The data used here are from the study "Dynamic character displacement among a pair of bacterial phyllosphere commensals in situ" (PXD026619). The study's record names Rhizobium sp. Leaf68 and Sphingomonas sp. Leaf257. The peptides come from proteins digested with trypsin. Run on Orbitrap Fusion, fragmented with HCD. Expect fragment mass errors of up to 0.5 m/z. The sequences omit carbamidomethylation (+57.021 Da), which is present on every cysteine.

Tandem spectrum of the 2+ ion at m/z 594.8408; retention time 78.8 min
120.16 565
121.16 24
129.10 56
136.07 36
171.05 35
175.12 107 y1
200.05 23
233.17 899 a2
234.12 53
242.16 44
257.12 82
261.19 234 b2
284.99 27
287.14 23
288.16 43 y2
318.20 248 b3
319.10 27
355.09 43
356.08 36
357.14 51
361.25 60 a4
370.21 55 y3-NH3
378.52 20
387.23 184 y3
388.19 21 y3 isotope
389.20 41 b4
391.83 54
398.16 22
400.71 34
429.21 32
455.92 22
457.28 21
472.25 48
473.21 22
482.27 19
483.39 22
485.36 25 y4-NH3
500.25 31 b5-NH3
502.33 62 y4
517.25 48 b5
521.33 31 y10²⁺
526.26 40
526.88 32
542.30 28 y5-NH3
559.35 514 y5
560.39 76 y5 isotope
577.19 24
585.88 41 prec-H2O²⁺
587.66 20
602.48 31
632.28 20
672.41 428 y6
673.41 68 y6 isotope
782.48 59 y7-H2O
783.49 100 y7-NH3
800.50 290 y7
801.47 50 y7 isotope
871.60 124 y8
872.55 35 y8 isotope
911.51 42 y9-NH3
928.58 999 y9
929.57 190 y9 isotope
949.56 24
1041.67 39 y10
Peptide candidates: {"FLGAQLGDVIR": "confident"}
Modifications: none
Formula: C54H89N15O15
Calculated mass: 1187.6663 Da
Precursor error: +0.7 ppm
Explained intensity: 76%
Bonds covered: 10 of 10
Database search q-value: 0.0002
From protein: Phosphoenolpyruvate carboxylase (ppc, A0ABX1UNA7)
Neutral mass: 1187.667 Da
Order not shown by the fragments: none